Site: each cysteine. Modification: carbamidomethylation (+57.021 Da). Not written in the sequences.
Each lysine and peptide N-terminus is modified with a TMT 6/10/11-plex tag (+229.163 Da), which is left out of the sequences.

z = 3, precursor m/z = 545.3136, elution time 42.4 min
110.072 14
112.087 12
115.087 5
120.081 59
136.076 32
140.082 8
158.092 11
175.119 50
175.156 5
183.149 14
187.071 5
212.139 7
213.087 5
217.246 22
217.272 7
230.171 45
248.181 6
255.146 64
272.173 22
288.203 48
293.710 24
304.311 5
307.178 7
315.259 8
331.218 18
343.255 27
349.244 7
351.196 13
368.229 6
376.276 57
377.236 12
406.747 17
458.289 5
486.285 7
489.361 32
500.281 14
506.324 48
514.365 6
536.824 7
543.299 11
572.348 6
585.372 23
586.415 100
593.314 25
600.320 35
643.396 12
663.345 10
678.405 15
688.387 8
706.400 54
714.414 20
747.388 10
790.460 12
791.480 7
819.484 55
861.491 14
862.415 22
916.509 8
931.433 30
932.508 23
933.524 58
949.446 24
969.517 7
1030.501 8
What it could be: {"TPDGFDSVPLK": 0.99}
PTMs: only the fixed ones | Elemental formula: C69[13C]8H122N14[15N]2O22 | Calculated mass: 1632.9129 Da | Bond coverage: 9 of 10 | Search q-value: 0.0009 | Taxon: Rattus norvegicus
Peaks accounted for: y1 376.276, y2 489.361, y3 586.415, y3 2+ 293.710, b1 331.218, b3 543.299, b4 600.320, b5 747.388, b6 862.415, b7 949.446, b7-H2O 931.433, b8-H2O 1030.501, immonium F 120.081, cleaved tag 230.171

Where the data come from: The sample comes from Rattus norvegicus. Recorded for this sample: material: adenohypophysis; multiplexed conditions: negative control and GnRH (gonadorelin) treated. Peptides were generated by digestion with trypsin. Instrument = Q Exactive HF; fragmentation = HCD.